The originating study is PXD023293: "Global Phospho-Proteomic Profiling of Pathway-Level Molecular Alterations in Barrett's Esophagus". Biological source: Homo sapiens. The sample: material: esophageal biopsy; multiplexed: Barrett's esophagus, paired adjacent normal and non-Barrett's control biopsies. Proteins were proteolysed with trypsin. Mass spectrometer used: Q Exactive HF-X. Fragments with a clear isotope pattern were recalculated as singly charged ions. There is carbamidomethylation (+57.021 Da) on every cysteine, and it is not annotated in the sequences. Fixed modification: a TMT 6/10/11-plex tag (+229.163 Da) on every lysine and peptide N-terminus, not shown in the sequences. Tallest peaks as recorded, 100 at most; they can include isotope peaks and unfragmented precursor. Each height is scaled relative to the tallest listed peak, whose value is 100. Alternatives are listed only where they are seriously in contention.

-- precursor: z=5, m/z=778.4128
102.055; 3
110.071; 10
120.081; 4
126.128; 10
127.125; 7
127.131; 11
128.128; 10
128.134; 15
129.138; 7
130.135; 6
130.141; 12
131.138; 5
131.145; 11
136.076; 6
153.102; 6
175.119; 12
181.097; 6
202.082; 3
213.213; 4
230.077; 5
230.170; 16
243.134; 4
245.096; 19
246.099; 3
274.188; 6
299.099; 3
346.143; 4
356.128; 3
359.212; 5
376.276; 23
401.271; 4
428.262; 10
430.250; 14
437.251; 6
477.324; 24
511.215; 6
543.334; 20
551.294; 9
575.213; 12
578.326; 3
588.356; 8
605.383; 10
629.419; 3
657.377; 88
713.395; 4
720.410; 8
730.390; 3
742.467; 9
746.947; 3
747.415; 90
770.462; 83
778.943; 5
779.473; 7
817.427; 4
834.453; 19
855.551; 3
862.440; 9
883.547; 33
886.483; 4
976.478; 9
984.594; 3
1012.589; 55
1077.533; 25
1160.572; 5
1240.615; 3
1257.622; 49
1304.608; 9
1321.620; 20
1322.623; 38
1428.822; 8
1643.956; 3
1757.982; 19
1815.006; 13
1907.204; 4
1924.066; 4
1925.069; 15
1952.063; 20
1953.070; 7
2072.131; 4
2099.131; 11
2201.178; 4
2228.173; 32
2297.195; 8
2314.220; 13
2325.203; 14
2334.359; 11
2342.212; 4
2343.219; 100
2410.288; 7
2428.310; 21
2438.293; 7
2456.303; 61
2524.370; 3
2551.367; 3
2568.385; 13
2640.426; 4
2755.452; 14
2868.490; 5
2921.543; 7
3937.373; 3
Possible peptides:
- GQINNSIKDLTDGHFENILADNSVNDQTK: 99%
Elemental formula: C158[13C]12H274N43[15N]3O57
Monoisotopic mass: 3887.0270 Da
Mass error: +0.2 ppm
Matched intensity: 29%
Bond coverage: 14 of 28
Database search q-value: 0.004
Assigned peaks:
mz,ion
102.055,imm. E
110.071,imm. H
120.081,imm. F
126.128,reporter
127.125,reporter
127.131,reporter
128.128,reporter
128.134,reporter
129.138,reporter
130.135,reporter
130.141,reporter
131.138,reporter
131.145,reporter
230.170,whole tag
376.276,y1+
477.324,y2+
588.356,y3-NH3+
605.383,y3+
720.410,y4+
817.427,y5-NH3+
834.453,y5+
1428.822,b9+
1757.982,b12+
1815.006,b13+
1924.066,a14+
1952.063,b14+
1953.070,b14+ M+1
2099.131,b15+
2228.173,b16+
2314.220,a17+
2325.203,b17-NH3+
2342.212,b17+
2438.293,b18-NH3+
2551.367,b19-NH3+
2568.385,b19+
2868.490,b22+